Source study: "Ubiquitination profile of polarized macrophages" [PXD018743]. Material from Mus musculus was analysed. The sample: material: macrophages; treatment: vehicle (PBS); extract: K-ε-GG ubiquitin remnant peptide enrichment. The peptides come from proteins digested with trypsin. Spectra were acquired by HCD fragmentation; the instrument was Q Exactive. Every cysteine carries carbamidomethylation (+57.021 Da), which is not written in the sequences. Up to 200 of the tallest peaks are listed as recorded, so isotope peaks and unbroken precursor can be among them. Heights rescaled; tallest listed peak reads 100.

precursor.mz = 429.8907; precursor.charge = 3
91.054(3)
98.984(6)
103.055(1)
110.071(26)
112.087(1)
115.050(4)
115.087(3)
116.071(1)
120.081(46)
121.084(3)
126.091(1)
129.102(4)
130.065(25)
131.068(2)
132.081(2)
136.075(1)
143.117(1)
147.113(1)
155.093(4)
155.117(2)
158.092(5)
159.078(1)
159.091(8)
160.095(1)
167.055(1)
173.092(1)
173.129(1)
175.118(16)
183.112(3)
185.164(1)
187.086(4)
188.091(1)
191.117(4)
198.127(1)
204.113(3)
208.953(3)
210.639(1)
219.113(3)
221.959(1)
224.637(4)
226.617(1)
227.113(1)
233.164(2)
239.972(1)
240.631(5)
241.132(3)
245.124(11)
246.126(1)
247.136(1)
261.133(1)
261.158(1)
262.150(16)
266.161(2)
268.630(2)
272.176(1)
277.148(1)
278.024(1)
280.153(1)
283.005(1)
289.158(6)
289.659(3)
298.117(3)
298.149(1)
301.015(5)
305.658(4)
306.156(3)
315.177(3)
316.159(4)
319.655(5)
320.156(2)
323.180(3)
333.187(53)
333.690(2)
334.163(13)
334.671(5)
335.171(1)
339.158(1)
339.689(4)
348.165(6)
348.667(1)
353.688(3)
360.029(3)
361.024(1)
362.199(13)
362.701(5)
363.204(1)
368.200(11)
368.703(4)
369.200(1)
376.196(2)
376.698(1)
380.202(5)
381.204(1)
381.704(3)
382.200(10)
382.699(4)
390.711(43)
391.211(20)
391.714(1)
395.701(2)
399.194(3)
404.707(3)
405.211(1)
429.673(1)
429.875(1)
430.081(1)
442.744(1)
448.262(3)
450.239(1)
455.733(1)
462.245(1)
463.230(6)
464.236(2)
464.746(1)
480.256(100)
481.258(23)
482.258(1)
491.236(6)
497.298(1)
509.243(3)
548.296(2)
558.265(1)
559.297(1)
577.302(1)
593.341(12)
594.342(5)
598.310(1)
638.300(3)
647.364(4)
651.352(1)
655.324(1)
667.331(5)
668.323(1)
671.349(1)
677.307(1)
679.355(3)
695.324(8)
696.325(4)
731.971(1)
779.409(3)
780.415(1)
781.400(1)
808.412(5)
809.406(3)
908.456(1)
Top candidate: HK(gg)EWLFASR
Confidence: very strong
Modified residues: a diglycine remnant of ubiquitin on K2
Calculated mass: 1286.6520 Da
Explained intensity: 57%
Backbone bonds with an ion: 7 of 8
Protein's organism: Mus musculus
Observed mass: 1286.650 Da
Peaks accounted for: 110.071 is H immonium, 112.087 is R-NH3 immonium, 120.081 is F immonium, 121.084 is F immonium M+1, 158.092 is y1-NH3, 159.091 is W immonium, 160.095 is W immonium M+1, 175.118 is y1, 191.117 is internal-FA-CO, 219.113 is internal-FA, 233.164 is internal-LF-CO, 240.631 is y4^2+, 241.132 is y4^2+ M+1, 245.124 is y2-NH3, 246.126 is y2-NH3 M+1, 261.158 is internal-LF, 262.150 is y2, 315.177 is y3-H2O, 316.159 is y3-NH3, 333.187 is y3, 339.158 is b4-H2O^2+, 348.165 is b4^2+, 348.667 is b4^2+ M+1, 380.202 is b2, 381.204 is b2 M+1, 381.704 is y6-NH3^2+, 395.701 is b5-H2O^2+, 404.707 is b5^2+, 405.211 is b5^2+ M+1, 462.245 is y4-H2O, 463.230 is y4-NH3, 464.236 is y4-NH3 M+1, 480.256 is y4, 481.258 is y4 M+1, 482.258 is y4 M+2, 491.236 is b3-H2O, 509.243 is b3, 558.265 is internal-K(gg)EW, 593.341 is y5, 594.342 is y5 M+1, 667.331 is a4, 671.349 is internal-K(gg)EWL, 677.307 is b4-H2O, 695.324 is b4, 696.325 is b4 M+1, 779.409 is y6, 780.415 is a5, 808.412 is b5, 908.456 is y7